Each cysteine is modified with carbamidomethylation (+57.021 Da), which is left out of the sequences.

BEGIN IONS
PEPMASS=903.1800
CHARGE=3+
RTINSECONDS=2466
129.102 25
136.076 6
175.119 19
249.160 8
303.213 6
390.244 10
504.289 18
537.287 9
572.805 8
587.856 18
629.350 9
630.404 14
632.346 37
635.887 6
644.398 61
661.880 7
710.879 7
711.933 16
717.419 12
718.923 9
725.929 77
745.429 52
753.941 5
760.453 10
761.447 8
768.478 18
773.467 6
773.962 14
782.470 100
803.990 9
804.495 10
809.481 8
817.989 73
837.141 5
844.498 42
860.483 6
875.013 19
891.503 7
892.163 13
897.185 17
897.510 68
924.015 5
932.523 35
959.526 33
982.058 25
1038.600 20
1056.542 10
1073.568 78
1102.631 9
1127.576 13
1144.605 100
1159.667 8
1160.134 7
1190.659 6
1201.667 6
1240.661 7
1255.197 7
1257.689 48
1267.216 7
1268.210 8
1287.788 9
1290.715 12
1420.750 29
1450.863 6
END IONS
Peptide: KAKSNRKLTFLYLANDVIQNSKR
ID confidence: high
Calculated mass: 2706.5293 Da
Precursor mass error: -4.1 ppm
Bonds covered: 15 of 22
Protein: Regulation of nuclear pre-mRNA domain-containing protein 1B (RPRD1B, Q9NQG5)
Location: 50-72
Taxon: Homo sapiens
Precursor neutral mass: 2706.518 Da
Matched peaks: {"y1": 175.119, "y2": 303.213, "y3": 390.244, "y4": 504.289, "y5": 632.346, "y6": 745.429, "y7": 844.498, "y8": 959.526, "y9": 1073.568, "y9(2+)": 537.287, "y10": 1144.605, "y10(2+)": 572.805, "y11": 1257.689, "y11(2+)": 629.350, "y12": 1420.750, "y12(2+)": 710.879, "y20(2+)": 1190.659, "y22(3+)": 860.483, "b10(2+)": 587.856, "b11": 1287.788, "b11(2+)": 644.398, "b12": 1450.863, "b12(2+)": 725.929, "b13(2+)": 782.470, "b14(2+)": 817.989, "b15(2+)": 875.013, "b16(2+)": 932.523, "b17(2+)": 982.058, "b18(2+)": 1038.600, "b19(2+)": 1102.631, "b22(2+)": 1267.216, "y9-NH3": 1056.542, "y10-NH3": 1127.576, "y11-NH3": 1240.661, "b11-NH3(2+)": 635.887, "b12-NH3(2+)": 717.419, "b13-H2O(2+)": 773.467, "b13-NH3(2+)": 773.962, "b14-NH3(2+)": 809.481, "b16-NH3(2+)": 924.015, "precursor-H2O(3+)": 897.185, "precursor-NH3(3+)": 897.510, "imm. Y": 136.076}

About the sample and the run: The origin of the sample is Homo sapiens. For digestion, trypsin was used. The method of fragmentation was HCD.